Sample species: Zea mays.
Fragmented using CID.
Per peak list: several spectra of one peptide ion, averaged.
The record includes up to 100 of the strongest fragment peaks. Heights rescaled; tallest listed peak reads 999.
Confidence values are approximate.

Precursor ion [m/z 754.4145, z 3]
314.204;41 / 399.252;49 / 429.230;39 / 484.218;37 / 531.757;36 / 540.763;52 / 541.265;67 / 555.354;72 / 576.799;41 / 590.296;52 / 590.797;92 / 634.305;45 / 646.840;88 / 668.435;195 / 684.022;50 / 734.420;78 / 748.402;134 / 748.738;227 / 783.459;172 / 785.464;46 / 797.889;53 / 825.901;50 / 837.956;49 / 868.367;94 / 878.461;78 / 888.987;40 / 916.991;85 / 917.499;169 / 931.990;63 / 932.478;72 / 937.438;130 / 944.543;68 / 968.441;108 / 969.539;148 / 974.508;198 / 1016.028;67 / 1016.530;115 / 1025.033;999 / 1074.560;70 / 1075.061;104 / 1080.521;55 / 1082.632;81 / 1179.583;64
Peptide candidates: {"LVTDGTENHLVLWDLRPLGL": 0.99}
PTMs: none | Monoisotopic mass: 2260.2216 Da | Matched intensity: 79% | Backbone bonds with an ion: 13 of 19
Peak annotations:
mz,ion
314.204,b3
399.252,y4
429.230,b4
484.218,b9^2+
531.757,b10-H2O^2+
540.763,b10^2+
541.265,b10^2+ M+1
555.354,y5
590.296,b11^2+
646.840,b12^2+
668.435,y6
748.402,prec-H2O^3+
748.738,prec-NH3^3+
783.459,y7
837.956,y14^2+
916.991,y16^2+
917.499,y16^2+ M+1
931.990,b16^2+
932.478,b16^2+ M+1
969.539,y8
974.508,y17^2+
1016.028,y18-H2O^2+
1016.530,y18-NH3^2+
1025.033,y18^2+
1074.560,y19^2+
1075.061,y19^2+ M+1
1080.521,b10
1082.632,y9
1179.583,b11